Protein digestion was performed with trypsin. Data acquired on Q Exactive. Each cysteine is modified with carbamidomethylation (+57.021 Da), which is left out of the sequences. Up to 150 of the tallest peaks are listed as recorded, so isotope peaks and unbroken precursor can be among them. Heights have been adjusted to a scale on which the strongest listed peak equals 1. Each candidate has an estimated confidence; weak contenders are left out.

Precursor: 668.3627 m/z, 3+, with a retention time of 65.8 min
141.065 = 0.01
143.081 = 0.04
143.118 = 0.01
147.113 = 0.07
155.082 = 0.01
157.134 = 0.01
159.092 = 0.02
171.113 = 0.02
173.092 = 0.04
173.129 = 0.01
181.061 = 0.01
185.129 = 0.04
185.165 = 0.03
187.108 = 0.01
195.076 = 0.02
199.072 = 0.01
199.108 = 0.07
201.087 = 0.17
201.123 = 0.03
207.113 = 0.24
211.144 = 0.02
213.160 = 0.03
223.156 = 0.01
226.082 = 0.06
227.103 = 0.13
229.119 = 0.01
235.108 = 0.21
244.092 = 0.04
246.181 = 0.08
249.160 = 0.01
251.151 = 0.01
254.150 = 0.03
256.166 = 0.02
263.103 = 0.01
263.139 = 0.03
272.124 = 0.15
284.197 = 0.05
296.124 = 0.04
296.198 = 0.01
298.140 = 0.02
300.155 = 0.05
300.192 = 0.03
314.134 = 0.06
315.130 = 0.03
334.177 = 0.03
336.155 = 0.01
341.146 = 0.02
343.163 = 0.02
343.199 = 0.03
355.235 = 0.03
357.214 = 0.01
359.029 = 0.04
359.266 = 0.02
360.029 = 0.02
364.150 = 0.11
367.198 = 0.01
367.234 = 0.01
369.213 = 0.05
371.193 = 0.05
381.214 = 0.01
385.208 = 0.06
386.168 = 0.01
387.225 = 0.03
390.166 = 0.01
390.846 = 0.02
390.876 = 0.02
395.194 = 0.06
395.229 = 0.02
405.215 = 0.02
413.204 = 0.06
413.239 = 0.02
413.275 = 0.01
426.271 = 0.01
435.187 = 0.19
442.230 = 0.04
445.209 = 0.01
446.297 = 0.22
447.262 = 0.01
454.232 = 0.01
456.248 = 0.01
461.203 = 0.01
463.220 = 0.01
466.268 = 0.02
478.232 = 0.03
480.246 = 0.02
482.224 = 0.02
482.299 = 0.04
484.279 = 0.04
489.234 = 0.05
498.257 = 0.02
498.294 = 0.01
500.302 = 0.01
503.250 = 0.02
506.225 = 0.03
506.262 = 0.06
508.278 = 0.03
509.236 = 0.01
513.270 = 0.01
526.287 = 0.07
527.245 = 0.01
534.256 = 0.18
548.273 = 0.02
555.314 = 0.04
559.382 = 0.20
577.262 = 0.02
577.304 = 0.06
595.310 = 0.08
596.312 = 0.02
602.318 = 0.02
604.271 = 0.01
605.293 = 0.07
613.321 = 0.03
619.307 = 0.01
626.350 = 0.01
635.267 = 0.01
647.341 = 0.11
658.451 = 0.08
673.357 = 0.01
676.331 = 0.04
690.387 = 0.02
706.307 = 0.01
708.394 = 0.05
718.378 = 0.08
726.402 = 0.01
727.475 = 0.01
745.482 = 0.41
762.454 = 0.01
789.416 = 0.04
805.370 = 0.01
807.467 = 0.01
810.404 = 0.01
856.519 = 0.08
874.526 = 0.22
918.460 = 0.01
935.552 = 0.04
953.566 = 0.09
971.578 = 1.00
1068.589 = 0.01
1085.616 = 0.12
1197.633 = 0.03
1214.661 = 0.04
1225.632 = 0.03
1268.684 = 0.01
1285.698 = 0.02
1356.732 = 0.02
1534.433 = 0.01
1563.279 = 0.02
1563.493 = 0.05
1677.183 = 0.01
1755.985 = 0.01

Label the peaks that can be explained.
| m/z | ion |
|---|---|
| 147.113 | y1 +K |
| 246.181 | y2 +V |
| 359.266 | y3 +I |
| 446.297 | y4 +S |
| 559.382 | y5 +I |
| 658.451 | y6 +V |
| 745.482 | y7 +S |
| 874.526 | y8 +E |
| 971.578 | y9 +P |
| 1085.616 | y10 +N |
| 1214.661 | y11 +E |
| 1285.698 | y12 +A |
| 1356.732 | y13 +A |
| 235.108 | b2 +YA |
| 364.150 | b3 +E |
| 435.187 | b4 +A |
| 534.256 | b5 +V |
| 647.341 | b6 +I |
| 718.378 | b7 +A |
| 789.416 | b8 +A |
| 918.460 | b9 +E |
| 727.475 | y7-H2O |
| 856.519 | y8-H2O |
| 953.566 | y9-H2O |
| 1068.589 | y10-NH3 |
| 1197.633 | y11-NH3 |
| 1268.684 | y12-NH3 |
| 726.402 | y14-H2O 2+ |
| 207.113 | a2 |
| 336.155 | a3 |
| 506.262 | a5 |
| 690.387 | a7 |
| 143.081 | AA internal |
| 143.118 | AV-CO internal |
| 157.134 | IA-CO internal |
| 171.113 | AV internal |
| 173.092 | AE-CO internal |
| 173.129 | IS-CO internal |
| 185.129 | IA internal |
| 185.165 | VI-CO internal |
| 187.108 | SV internal |
| 199.108 | PE-CO internal |
| 201.087 | AE internal |
| 201.123 | IS internal |
| 213.160 | VI internal |
| 226.082 | EN-H2O internal |
| 227.103 | PE internal |
| 244.092 | EN internal |
| 256.166 | IAA internal |
| 272.124 | AEA internal |
| 284.197 | AVI internal |
| 296.124 | PES-H2O internal |
| 300.155 | EAV internal |
| 300.192 | SVI internal |
| 314.134 | PES internal |
| 315.130 | AEN internal |
| 341.146 | ENP internal |
| 355.235 | AVIA internal |
| 371.193 | AEAV internal |
| 385.208 | IAAE internal |
| 386.168 | AAEN internal |
| 387.225 | SVIS internal |
| 413.204 | PESV internal |
| 413.239 | EAVI internal |
| 413.275 | VISI internal |
| 526.287 | PESVI internal |
| 613.321 | PESVIS internal |

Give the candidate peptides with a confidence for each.
YAEAVIAAENPESVISIVK [very high]

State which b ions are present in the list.
b2, b3, b4, b5, b6, b7, b8 and b9.